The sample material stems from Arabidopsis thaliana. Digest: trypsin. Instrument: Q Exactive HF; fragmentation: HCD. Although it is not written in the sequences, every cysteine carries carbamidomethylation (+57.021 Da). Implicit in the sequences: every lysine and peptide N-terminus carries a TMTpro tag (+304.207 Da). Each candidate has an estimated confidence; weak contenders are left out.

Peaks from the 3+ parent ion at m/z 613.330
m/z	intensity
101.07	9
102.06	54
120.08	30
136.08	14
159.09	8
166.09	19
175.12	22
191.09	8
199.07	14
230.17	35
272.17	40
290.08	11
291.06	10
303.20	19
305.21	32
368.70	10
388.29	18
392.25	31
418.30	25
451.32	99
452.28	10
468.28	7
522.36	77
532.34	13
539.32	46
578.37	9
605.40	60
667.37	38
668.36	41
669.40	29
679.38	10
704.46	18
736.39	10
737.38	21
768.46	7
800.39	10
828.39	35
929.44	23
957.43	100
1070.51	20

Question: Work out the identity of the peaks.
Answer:
mz,ion
451.32,y1
522.36,y2
669.40,y3
768.46,y4
392.25,b1
539.32,b2
668.36,b3
828.39,b4
957.43,b5
1070.51,b6
605.40,y3-CH4SO
704.46,y4-CH4SO
800.39,a4
929.44,a5
290.08,int(Q[Deamidated]C)
102.06,imm. E
120.08,imm. F
305.21,whole tag

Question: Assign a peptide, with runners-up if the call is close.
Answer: SFQ[Deamidated]CELVM[Oxidation]AK
Estimated confidence: very strong
Could also be: -

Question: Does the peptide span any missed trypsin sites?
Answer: No site was missed.

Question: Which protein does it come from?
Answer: Ribulose bisphosphate carboxylase/oxygenase activase, chloroplastic (RCA, P10896), residues 172 to 181; it is shared, with other genes numbering 1.